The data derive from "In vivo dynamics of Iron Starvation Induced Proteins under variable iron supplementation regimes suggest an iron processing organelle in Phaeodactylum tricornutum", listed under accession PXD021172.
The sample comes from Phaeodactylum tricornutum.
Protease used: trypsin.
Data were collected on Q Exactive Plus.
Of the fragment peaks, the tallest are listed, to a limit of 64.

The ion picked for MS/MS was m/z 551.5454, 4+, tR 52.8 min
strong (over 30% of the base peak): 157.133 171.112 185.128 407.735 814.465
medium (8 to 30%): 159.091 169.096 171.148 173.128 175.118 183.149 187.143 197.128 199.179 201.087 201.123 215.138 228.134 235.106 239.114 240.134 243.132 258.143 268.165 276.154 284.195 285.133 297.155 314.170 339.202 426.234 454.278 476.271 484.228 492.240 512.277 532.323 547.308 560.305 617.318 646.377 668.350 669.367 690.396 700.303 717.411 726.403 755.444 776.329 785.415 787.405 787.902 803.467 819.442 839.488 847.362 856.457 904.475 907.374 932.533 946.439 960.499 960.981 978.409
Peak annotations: 276.15 y2 +EK, 476.27 y4 +SL, 547.31 y5 +A, 646.38 y6 +V, 717.41 y7 +A, 814.47 y8 +P, 407.74 y8++, 668.35 y12++, 787.41 y14++ +HT, 185.13 b2 +LA, 284.20 b3 +V, 258.14 y2-H2O, 157.13 a2, 169.10 internal PA, 171.11 internal AV, 173.13 internal SL-CO, 201.12 internal SL, 215.14 internal LE-CO, 228.13 internal VAG, 239.11 internal HT, 243.13 internal LE, 268.17 internal PAV, 285.13 internal FH, 339.20 internal PAVA, 426.23 internal PAVAS, 787.90 y14++ 13C
Putative peptide: LAVAGAFHTDFMKPAVASLEK [99%]
Modified residues: none; Elemental formula: C101H159N25O28S; Theoretical neutral mass: 2202.1507 Da; Backbone bonds with an ion: 10 of 20; Order taken from the database: L1-A2, A4-F7, H8-T9, D10-K13, S18-L19, E20-K21